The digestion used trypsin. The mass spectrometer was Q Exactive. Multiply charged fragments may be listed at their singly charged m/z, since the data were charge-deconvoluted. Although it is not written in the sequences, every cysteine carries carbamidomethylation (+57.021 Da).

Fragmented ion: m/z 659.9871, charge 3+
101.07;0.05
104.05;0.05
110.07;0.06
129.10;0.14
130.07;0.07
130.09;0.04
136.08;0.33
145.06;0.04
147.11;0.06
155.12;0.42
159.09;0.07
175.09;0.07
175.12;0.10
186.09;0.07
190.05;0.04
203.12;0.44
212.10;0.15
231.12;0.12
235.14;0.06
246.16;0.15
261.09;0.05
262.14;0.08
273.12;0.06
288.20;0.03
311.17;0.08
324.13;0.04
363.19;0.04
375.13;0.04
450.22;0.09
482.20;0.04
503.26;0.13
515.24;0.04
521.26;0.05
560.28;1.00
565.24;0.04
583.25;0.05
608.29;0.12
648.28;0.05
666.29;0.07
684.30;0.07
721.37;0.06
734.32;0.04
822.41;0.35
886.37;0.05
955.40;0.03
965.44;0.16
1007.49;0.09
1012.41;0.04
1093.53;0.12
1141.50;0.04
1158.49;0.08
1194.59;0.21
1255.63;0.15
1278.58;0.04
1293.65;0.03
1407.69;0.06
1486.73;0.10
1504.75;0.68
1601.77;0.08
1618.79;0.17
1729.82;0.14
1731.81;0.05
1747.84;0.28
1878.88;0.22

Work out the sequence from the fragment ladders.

The 3+ precursor ion, m/z 659.9871, has neutral mass 1976.939 Da.

y fragments, read from the C-terminus, starting with one water and one proton (19.018):
y1 147.11: +128.09 = K
y2 262.14: +115.03 = D
y3 363.19: +101.05 = T
y4 450.22: +87.03 = S
y5 521.26: +71.04 = A
y6 608.29: +87.03 = S
y7 721.37: +113.08 = L/I
y9 965.44: +244.07 = a gap that could be D + E, or M(+15.99) + P
y10 1093.53: +128.09 = K
y11 1194.59: +101.06 = T
y12 1293.65: +99.06 = V
y13 1407.69: +114.04 = N
y14 1504.75: +97.06 = P
y15 1618.79: +114.04 = N
y16 1747.84: +129.05 = E
y17 1878.88: +131.04 = M
Final y -> MH+: 99.07 = V

Partial sequence: VMENPNVTK<gap 244.07>LSASTDK. Read L as L or I.

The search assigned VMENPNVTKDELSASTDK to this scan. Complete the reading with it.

DE accounts for the 244.07 gap (calc. 244.070).
The peptide's calculated mass is 1976.936 Da.

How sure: 99%
Matched peaks: M immonium = 104.05, y1-H2O = 129.10, y1-NH3 = 130.09, y1 = 147.11, a2 = 203.12, internal-NP = 212.10, b2 = 231.12, internal-ME = 261.09, y2 = 262.14, internal-PNV = 311.17, y3 = 363.19, internal-MEN = 375.13, y4 = 450.22, y5 = 521.26, y6 = 608.29, y7 = 721.37, y9 = 965.44, y10 = 1093.53, y11 = 1194.59, y12 = 1293.65, y13 = 1407.69, y14-H2O = 1486.73, y14 = 1504.75, y15-NH3 = 1601.77, y15 = 1618.79, y16-H2O = 1729.82, y16 = 1747.84, y17 = 1878.88